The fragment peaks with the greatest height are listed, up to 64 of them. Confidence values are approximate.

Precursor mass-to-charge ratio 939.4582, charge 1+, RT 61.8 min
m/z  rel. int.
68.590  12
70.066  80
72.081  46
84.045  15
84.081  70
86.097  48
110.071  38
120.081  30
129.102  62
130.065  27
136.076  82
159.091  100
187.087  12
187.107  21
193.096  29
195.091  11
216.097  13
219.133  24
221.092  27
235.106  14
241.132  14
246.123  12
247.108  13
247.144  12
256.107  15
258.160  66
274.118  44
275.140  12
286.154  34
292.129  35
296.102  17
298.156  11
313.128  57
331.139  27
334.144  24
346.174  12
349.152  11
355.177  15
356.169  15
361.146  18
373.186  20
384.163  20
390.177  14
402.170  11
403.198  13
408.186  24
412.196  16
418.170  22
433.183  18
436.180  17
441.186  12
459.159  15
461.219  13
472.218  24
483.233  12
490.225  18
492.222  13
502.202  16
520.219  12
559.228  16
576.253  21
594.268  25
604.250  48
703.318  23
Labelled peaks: 219.133 is y2 +SI, 221.092 is b2 +GY, 292.129 is b3 +A, 349.152 is b4 +G, 436.180 is b5 +S, 331.139 is b4-H2O, 418.170 is b5-H2O, 604.250 is b6-H2O, 703.318 is b7-H2O, 193.096 is a2, 408.186 is a5, 216.097 is internal AGS, 355.177 is internal SWV-H2O, 373.186 is internal SWV, 72.081 is V immonium, 86.097 is L/I immonium, 136.076 is Y immonium, 159.091 is W immonium
Best hit: GYAGSWVSI
Assignment confidence: 99%
Chemical formula: C44H62N10O13
Calculated mass: 938.4498 Da
Precursor mass error: +1.2 ppm
Explained intensity: 37%
Backbone bonds with an ion: 5 of 8
From protein: Disintegrin and metalloproteinase domain-containing protein 15 (ADAM15, Q13444)
Residues: 125-133
Observed mass: 938.451 Da

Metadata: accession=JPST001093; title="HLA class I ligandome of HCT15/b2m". Biological source: Homo sapiens. These are peptides measured without any protease digest. Measurements were performed with Q Exactive as the instrument.